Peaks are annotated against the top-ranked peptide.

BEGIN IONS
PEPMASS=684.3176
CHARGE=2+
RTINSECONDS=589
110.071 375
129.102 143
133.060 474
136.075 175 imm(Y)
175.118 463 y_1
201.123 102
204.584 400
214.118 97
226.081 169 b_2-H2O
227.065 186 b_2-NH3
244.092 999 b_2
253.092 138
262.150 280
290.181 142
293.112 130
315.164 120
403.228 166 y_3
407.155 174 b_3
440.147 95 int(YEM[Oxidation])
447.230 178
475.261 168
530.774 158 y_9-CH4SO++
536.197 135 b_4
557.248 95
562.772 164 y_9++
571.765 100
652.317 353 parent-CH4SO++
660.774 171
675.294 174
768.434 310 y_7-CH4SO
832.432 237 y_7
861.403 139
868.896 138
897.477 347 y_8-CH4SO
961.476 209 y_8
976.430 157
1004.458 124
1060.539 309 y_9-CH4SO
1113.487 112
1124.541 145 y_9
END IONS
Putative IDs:
1. DQYEM[Oxidation]PGKLDR | confident
Mods: oxidation on M5
Molecular formula: C57H90N16O21S
Theoretical neutral mass: 1366.6187 Da
Precursor error: +1.4 ppm
Intensity explained: 55%
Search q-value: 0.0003
Order not shown by the fragments: D1-Q2, M5-K8, L9-D10

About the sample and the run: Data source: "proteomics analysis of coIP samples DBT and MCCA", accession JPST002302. This one is from Mus musculus. Sample conditions: genotype: wild type; treatment: anti-MCCA antibody pull-down. enzyme=trypsin. The instrument was Q Exactive, and the fragmentation method was HCD.